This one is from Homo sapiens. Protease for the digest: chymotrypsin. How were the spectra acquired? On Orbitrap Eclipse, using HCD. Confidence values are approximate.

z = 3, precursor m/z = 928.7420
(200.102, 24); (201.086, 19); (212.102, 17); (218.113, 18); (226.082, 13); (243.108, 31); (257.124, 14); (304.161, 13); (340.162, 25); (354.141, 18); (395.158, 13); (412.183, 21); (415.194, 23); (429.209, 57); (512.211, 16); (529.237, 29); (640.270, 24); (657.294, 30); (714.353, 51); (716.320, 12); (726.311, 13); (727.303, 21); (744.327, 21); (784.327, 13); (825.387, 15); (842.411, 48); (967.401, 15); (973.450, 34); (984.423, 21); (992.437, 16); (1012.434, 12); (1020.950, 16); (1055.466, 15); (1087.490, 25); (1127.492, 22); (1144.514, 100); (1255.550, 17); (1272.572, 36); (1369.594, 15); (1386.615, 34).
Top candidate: ASQQNQSGPSGNNQNQGNMQREPNQA
Estimated confidence: very high, 99%
Other contenders: -
Modifications: none | Chemical formula: C106H170N42O45S | Theoretical neutral mass: 2783.2026 Da | Bond coverage: 14 of 25 | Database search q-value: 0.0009 | Taxon: Homo sapiens | Precursor neutral mass: 2783.204 Da
Ion assignments: 218.113: y(2) | 429.209: y(4) | 714.353: y(6) | 842.411: y(7) | 973.450: y(8) | 1087.490: y(9) | 1144.514: y(10) | 1272.572: y(11) | 1386.615: y(12) | 992.437: y(18)++ | 1020.950: y(19)++ | 415.194: b(4) | 529.237: b(5) | 657.294: b(6) | 744.327: b(7) | 200.102: y(2)-H2O | 201.086: y(2)-NH3 | 412.183: y(4)-NH3 | 825.387: y(7)-NH3 | 1127.492: y(10)-NH3 | 1255.550: y(11)-NH3 | 1369.594: y(12)-NH3 | 1012.434: y(19)-NH3++ | 1055.466: y(20)-H2O++ | 512.211: b(5)-NH3 | 640.270: b(6)-NH3 | 726.311: b(7)-H2O | 727.303: b(7)-NH3 | 784.327: b(8)-NH3 | 212.102: PN internal | 243.108: QN internal | 257.124: QQ internal | 340.162: PNQ internal